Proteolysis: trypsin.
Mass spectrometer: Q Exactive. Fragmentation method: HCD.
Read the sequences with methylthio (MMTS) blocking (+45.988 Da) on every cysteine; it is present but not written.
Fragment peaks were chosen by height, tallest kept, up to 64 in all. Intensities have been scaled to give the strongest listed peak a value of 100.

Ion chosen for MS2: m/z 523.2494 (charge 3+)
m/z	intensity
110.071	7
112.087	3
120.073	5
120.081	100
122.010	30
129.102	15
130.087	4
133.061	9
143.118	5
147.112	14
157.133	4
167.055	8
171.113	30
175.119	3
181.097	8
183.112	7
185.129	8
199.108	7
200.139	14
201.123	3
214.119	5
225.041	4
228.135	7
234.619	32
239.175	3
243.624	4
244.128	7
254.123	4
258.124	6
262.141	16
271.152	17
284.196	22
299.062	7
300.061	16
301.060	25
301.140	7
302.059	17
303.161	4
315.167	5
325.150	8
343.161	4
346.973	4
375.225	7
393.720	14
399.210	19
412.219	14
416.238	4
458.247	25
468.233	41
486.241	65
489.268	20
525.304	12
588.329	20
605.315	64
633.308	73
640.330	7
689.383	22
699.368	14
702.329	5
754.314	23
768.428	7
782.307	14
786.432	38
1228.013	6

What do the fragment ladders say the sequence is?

Precursor m/z 523.2494 at 3+ works out to 1566.726 Da neutral mass.

Starting from water plus a proton (19.018), the y series reads from the C-terminus:
y1 147.112: +128.094 = K
y2 262.141: +115.029 = D
y3 375.225: +113.084 = L/I
y4 489.268: +114.043 = N
y5 588.329: +99.061 = V
y6 689.383: +101.054 = T
y7 786.432: +97.049 = P
Step from the last y ion to MH+: 781.30 = a gap (residues unknown)

Starting from a proton (1.007), the b series reads from the N-terminus:
b2 271.152: +270.145 = tentatively N + R, order unknown
b3 399.210: +128.058 = Q
b4 486.241: +87.031 = S
b5 633.308: +147.067 = F
b6 782.307: +148.999 = C(+45.99)

Partial sequence: <270.145>QSFCPTVNLDK. I and L are not distinguished.

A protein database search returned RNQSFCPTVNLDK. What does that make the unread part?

The gap of 270.145 is RN, calculated 270.144.
The peptide's calculated mass is 1566.728 Da.

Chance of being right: 99%
Ion assignments:
147.11 y1
262.14 y2
375.23 y3
489.27 y4
588.33 y5
689.38 y6
786.43 y7
393.72 y7²⁺
271.15 b2
399.21 b3
486.24 b4
243.62 b4²⁺
633.31 b5
782.31 b6
129.10 y1-H2O
130.09 y1-NH3
244.13 y2-H2O
768.43 y7-H2O
254.12 b2-NH3
468.23 b4-H2O
234.62 b4-H2O²⁺
458.25 a4
605.32 a5
754.31 a6
171.11 internal PT-CO
181.10 internal PT-H2O
183.11 internal TV-H2O
199.11 internal PT
200.14 internal NL-CO
201.12 internal TV
214.12 internal VN
228.14 internal NL
315.17 internal TVN
343.16 internal NLD
412.22 internal PTVN
525.30 internal PTVNL
640.33 internal PTVNLD
112.09 Imm-R-NH3
120.08 Imm-F